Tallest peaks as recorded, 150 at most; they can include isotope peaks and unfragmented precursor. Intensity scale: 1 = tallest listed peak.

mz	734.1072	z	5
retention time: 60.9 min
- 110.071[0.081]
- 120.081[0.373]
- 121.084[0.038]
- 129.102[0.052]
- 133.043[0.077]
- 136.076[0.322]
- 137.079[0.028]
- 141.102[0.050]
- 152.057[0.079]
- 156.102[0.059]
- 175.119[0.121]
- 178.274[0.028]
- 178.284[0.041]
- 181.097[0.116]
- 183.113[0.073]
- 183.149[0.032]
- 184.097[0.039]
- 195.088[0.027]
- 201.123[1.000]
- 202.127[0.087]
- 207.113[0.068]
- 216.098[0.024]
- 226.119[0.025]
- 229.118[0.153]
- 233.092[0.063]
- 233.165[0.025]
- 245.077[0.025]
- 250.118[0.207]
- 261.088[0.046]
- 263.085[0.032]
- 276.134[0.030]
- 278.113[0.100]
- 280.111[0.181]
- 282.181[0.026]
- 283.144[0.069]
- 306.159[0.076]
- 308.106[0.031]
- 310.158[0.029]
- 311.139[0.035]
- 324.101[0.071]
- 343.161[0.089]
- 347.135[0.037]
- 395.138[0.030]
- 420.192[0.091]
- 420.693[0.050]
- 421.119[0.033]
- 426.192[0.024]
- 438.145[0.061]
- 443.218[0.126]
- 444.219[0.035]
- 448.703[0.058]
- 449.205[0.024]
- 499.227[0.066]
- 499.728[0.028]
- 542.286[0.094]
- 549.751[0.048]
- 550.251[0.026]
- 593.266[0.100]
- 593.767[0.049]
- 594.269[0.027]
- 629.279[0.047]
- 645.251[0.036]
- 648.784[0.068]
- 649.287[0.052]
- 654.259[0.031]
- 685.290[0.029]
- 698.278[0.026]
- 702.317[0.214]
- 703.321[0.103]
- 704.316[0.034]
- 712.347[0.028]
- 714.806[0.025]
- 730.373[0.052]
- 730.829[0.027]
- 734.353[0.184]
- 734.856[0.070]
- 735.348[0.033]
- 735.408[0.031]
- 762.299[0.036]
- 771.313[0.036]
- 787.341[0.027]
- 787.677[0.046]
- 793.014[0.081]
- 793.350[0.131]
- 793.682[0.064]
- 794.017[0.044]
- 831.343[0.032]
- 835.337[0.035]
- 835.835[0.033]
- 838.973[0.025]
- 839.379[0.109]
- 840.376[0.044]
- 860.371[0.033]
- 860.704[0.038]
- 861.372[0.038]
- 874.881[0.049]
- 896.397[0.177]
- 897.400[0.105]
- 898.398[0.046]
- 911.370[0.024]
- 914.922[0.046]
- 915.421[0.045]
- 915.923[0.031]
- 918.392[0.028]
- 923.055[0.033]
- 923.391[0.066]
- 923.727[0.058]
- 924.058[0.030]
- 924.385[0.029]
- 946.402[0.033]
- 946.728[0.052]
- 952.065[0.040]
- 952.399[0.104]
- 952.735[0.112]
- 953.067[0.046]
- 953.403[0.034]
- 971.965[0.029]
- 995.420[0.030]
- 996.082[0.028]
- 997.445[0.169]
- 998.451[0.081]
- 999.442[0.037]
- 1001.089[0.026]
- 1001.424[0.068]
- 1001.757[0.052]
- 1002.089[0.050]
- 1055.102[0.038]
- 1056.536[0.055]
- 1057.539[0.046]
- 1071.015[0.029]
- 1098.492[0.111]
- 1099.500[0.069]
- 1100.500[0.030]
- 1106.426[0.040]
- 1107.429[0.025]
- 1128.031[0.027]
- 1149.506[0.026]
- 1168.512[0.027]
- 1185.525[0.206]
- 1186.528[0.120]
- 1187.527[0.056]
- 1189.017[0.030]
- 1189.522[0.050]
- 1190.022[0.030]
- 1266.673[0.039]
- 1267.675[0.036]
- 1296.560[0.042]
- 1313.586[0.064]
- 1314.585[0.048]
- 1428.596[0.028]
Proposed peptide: DLNYC[Carbamidomethyl]FSGMSDHRYGDGGSSFQSTTGHC[Carbamidomethyl]VHMR
Conf.: 99%
Modified residues: carbamidomethylation on C5 and carbamidomethylation on C28; Molecular formula: C151H220N48O52S4; Theoretical neutral mass: 3665.4929 Da; Precursor mass error: +1.8 ppm; Matched intensity: 69%; Source protein: Heterogeneous nuclear ribonucleoprotein H2 (Hnrnph2, P70333); Species: Mus musculus; Measured neutral mass: 3665.500 Da; Order taken from the database: D1-L2, Y4-C5, G8-M9, S10-D11, H12-D16, G17-S20
Ions assigned: [(201.123, "a2"), (120.081, "immonium F"), (136.076, "immonium Y"), (702.317, "y5"), (250.118, "int. NY-CO"), (1185.525, "y10"), (280.111, "int. C[Carbamidomethyl]F-CO"), (896.397, "y7"), (997.445, "y8"), (229.118, "b2"), (793.350, "y21+++ M+1"), (443.218, "y3"), (175.119, "y1"), (1186.528, "y10 M+1"), (1098.492, "y9"), (839.379, "y6"), (897.400, "y7 M+1"), (952.399, "y18-NH3++"), (703.321, "y5 M+1"), (593.266, "y10++"), (278.113, "int. NY"), (542.286, "y4"), (420.192, "y6++"), (343.161, "b3"), (202.127, "a2 M+1"), (793.014, "y21+++"), (110.071, "immonium H"), (998.451, "y8 M+1"), (133.043, "immonium C(cam)"), (306.159, "y2"), (324.101, "int. YC[Carbamidomethyl]"), (1099.500, "y9 M+1"), (1001.424, "y27+++ M+1"), (648.784, "y11-NH3++"), (923.391, "y17-H2O++"), (499.227, "y8++"), (793.682, "y21+++ M+2"), (1313.586, "y11"), (438.145, "int. NYC[Carbamidomethyl]"), (448.703, "y7++"), (1187.527, "y10 M+2"), (1001.757, "y27+++ M+2"), (649.287, "y11-NH3++ M+1"), (1002.089, "y27+++ M+3"), (1189.522, "y21++ M+1"), (420.693, "y6++ M+1"), (593.767, "y10++ M+1"), (874.881, "y16++"), (549.751, "y9++"), (1314.585, "y11 M+1"), (898.398, "y7 M+2"), (840.376, "y6 M+1"), (794.017, "y21+++ M+3"), (1296.560, "y11-NH3"), (952.065, "y26+++"), (121.084, "immonium F M+1"), (860.704, "y23+++ M+1"), (444.219, "y3 M+1"), (923.055, "y25+++"), (860.371, "y23+++"), (308.106, "int. C[Carbamidomethyl]F"), (1189.017, "y21++"), (1100.500, "y9 M+2"), (395.138, "int. C[Carbamidomethyl]FS"), (1190.022, "y21++ M+2"), (276.134, "int. FQ"), (685.290, "y5-NH3"), (499.728, "y8++ M+1"), (137.079, "immonium Y M+1"), (594.269, "y10++ M+2"), (730.829, "y12++"), (195.088, "int. GH"), (550.251, "y9++ M+1"), (1001.089, "y27+++"), (426.192, "y3-NH3"), (216.098, "int. QS"), (449.205, "y7++ M+1")]

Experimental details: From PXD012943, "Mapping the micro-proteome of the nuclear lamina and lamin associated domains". Derived from Mus musculus. Protease used: trypsin. Acquisition: HCD on LTQ Orbitrap.